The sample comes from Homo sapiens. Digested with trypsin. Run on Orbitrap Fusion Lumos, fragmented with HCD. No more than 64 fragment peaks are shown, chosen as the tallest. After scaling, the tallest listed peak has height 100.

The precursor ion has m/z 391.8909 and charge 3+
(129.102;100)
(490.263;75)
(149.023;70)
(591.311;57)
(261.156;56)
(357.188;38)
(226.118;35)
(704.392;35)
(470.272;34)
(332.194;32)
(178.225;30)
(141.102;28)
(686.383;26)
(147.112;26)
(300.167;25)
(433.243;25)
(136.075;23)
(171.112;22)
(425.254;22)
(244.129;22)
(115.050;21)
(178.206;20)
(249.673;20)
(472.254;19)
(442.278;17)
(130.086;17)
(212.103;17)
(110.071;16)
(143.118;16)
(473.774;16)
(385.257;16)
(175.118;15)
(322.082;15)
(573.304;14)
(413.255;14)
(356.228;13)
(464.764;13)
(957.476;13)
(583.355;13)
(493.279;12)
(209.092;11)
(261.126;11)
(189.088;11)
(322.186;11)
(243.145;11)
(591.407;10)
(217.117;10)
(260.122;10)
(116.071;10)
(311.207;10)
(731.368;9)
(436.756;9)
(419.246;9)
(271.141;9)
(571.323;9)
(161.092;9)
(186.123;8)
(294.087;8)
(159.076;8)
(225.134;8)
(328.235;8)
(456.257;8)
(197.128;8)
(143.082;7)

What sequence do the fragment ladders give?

At charge 3+, a precursor m/z of 391.8909 gives a neutral mass of 1172.651 Da.

Here is the y series, read from the C-terminus and starting from water plus a proton (19.018):
y1 147.112: +128.094 = K
y2 261.156: +114.044 = N
y3 332.194: +71.038 = A
y4 433.243: +101.049 = T
y5 490.263: +57.020 = G
y6 591.311: +101.048 = T
y7 704.392: +113.081 = L/I
The gap from the last y ion to the whole peptide (MH+) is 469.27, which corresponds to a gap that this step does not resolve

b ladder, read from the N-terminal end, beginning with a proton (1.007):
b2 171.112: +170.105 = a gap that could be A + V, or G + L/I
b4 470.272: +299.160 = a gap that could be L/I + W
b5 583.355: +113.083 = L/I

Partial sequence: <gap 170.105><gap 299.160>LTGTANK. Mass does not tell L from I, so L stands for either.

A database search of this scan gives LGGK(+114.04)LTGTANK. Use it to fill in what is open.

170.105 Da is LG, whose residues add up to 170.106.
299.160 Da is GK(+114.04), whose residues add up to 299.159.
Whole peptide: calculated 1172.651 Da, measured 1172.651.

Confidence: secure, 99%
Peak annotations: 115.05 (int(GG)); 129.10 (y(1)-18); 130.09 (y(1)-17); 143.12 (a(2)); 147.11 (y(1)); 159.08 (int(TG)); 171.11 (b(2)); 243.15 (y(2)-18); 244.13 (y(2)-17); 260.12 (int(TGT)); 261.16 (y(2)); 300.17 (int(GK(+114.04))); 328.24 (int(K(+114.04)L-28)); 332.19 (y(3)); 356.23 (int(K(+114.04)L)); 357.19 (int(GGK(+114.04))); 433.24 (y(4)); 442.28 (a(4)); 464.76 (y(8)-18^2); 470.27 (b(4)); 472.25 (y(5)-18); 473.77 (y(8)^2); 490.26 (y(5)); 493.28 (y(9)-18^2); 573.30 (y(6)-18); 583.36 (b(5)); 591.31 (y(6)); 686.38 (y(7)-18); 704.39 (y(7))